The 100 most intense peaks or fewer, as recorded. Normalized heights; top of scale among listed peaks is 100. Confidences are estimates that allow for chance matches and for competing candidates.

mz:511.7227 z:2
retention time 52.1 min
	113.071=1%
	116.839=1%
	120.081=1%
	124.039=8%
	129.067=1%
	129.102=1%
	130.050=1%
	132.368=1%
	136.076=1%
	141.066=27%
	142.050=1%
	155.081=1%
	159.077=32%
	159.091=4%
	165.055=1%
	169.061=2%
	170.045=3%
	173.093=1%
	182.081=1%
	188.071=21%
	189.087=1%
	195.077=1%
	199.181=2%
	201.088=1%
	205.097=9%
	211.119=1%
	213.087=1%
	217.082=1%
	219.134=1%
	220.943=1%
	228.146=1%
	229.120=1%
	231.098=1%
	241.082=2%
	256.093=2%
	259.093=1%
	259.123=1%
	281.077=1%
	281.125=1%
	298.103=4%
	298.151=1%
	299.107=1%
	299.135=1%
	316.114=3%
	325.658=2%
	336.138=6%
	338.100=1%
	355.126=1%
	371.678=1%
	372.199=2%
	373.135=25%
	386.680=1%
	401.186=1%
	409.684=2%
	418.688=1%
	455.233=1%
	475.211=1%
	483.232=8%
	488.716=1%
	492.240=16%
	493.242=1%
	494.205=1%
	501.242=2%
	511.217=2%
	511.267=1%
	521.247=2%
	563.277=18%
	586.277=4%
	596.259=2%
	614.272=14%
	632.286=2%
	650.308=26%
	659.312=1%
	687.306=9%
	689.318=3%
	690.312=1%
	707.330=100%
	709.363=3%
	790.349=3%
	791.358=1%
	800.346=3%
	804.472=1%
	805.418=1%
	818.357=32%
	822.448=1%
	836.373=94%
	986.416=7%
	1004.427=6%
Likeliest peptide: GEEGSARMW (near certain, 99%)
Mods: none
Precursor error: +2.1 ppm
From protein: Cytochrome c oxidase subunit 6A1, mitochondrial (COX6A1, P12074)
Location: 30-38
Order taken from the database: G1-E2
Identified fragments: 159.08 -> a2, 159.09 -> imm(W), 169.06 -> b2-H2O, 205.10 -> y1, 228.15 -> int. AR, 231.10 -> int. EE-CO, 241.08 -> int. EE-H2O, 259.09 -> int. EE, 298.10 -> b3-H2O, 299.11 -> b3-H2O iso1, 316.11 -> b3, 325.66 -> y5++, 336.14 -> y2, 355.13 -> b4-H2O, 372.20 -> int. GSAR, 373.14 -> b4, 418.69 -> y7++, 475.21 -> y3-NH3, 492.24 -> y3, 493.24 -> y3 iso1, 563.28 -> y4, 650.31 -> y5, 659.31 -> a7, 687.31 -> b7, 689.32 -> y6-H2O, 707.33 -> y6, 836.37 -> y7

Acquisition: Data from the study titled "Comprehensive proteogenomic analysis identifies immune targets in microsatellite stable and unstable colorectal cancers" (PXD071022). The sample was obtained from Homo sapiens. The sample: material: primary tumor tissue (colon); clinical group: colorectal signet ring cell carcinoma; extract: HLA class I peptides (W6/32 immunoprecipitation). Which protease was used? None; the peptides were measured undigested. Acquisition was done on Orbitrap Ascend.